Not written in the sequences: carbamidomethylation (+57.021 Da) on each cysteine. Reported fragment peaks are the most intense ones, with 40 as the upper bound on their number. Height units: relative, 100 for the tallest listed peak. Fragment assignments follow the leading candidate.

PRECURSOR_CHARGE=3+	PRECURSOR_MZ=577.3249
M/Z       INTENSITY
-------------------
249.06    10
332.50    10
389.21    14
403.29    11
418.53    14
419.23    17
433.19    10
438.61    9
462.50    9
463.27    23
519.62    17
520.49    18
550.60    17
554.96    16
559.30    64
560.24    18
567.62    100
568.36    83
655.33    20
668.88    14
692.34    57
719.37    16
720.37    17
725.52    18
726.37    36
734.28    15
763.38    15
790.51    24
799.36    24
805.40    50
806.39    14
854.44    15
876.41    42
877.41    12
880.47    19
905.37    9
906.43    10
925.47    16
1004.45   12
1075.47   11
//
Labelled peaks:
692.34 b6
805.40 b7
876.41 b8
726.37 y6
790.51 b14^2
463.27 y8^2
655.33 y5
519.62 y9^2
925.47 y8
854.44 y7
668.88 b12^2
806.39 b7+i
877.41 b8+i
1004.45 b9
403.29 b7^2
1075.47 b10
433.19 b4-NH3
438.61 b8^2
Possible sequences:
  ASR(+6)EEILAQAK(+4)ENEK(+4) | high, 99%
Modified residues: a heavy SILAC label on R3, a SILAC label on K11 and a SILAC label on K15; Molecular formula: C65[13C]6H114[2H]8N22O27; Calculated mass: 1728.9553 Da; Precursor mass error: -1.4 ppm; Protein: Myosin-9 (MYH9, P35579); Residues: 1659-1673; Taxon: Homo sapiens; Neutral mass: 1728.953 Da

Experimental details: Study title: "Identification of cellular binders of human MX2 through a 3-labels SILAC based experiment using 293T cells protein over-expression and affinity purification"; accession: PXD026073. The sample originates from Homo sapiens. The sample: strain: 293T; material: cell lysate; extract: streptavidin affinity purification. Protease: trypsin. These spectra were measured on LTQ Orbitrap Velos. Fragment masses are of low resolution, good to about 0.5 m/z.